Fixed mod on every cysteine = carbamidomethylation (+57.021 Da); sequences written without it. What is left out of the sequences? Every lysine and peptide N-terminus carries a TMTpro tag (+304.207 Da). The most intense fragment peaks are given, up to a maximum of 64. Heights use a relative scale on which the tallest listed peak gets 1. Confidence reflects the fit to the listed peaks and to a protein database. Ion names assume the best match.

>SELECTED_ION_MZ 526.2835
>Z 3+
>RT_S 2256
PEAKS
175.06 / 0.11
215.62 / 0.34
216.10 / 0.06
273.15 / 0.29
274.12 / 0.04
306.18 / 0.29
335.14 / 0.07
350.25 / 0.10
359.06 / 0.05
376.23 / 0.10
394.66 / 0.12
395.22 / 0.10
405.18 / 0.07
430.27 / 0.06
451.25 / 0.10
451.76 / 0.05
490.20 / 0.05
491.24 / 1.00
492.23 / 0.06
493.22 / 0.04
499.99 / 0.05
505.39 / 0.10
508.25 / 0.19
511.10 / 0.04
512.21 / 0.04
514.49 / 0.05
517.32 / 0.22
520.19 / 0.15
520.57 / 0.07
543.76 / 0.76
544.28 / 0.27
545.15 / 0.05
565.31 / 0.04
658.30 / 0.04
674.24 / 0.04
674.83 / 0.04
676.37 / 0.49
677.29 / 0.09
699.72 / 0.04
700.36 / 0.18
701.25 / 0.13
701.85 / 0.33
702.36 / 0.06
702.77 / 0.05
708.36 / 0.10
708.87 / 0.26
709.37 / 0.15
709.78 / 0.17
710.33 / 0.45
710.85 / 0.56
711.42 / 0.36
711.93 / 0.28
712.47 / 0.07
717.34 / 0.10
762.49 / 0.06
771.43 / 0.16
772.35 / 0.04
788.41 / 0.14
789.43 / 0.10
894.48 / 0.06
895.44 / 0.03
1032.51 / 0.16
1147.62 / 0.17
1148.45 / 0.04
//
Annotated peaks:
y(1): 175.06
y(3): 430.27
y(3)++: 215.62
y(4)++: 273.15
y(6): 717.34
y(7): 788.41
y(7)++: 394.66
y(8)++: 451.25
y(10)++: 543.76
b(1): 376.23
b(2): 491.24
b(4): 676.37
b(8): 1032.51
b(9): 1147.62
b(11)++: 701.85
y(6)-NH3: 700.36
y(6)-H2O++: 350.25
b(4)-H2O: 658.30
b(5)-H2O: 771.43
b(9)-H2O++: 565.31
b(8)-H2O++ or b(8)-NH3++: 508.25
b(2) isotope: 492.23
b(4) isotope: 677.29
b(9) isotope: 1148.45
Interpretation: ADGQIAGDDVRR (prob. 99%)
Mods: only the fixed ones; Chemical formula: C58[13C]7H110N20[15N]2O23; Calculated monoisotopic mass: 1575.8290 Da; Mass error: -0.2 ppm; Share of listed intensity explained: 51%; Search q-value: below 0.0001; Measured neutral mass: 1575.829 Da; Order taken from the database: G3-Q4, G7-D8, V10-R11

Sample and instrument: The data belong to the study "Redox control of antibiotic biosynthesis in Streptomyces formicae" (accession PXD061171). This one is from Streptomyces formicae. Sample conditions: material: whole-cell biomass; medium: SFM agar; time: 5 days growth. Proteins were digested with trypsin. Which instrument and fragmentation? Orbitrap Eclipse and CID. Fragment masses are of low resolution, good to about 0.5 m/z.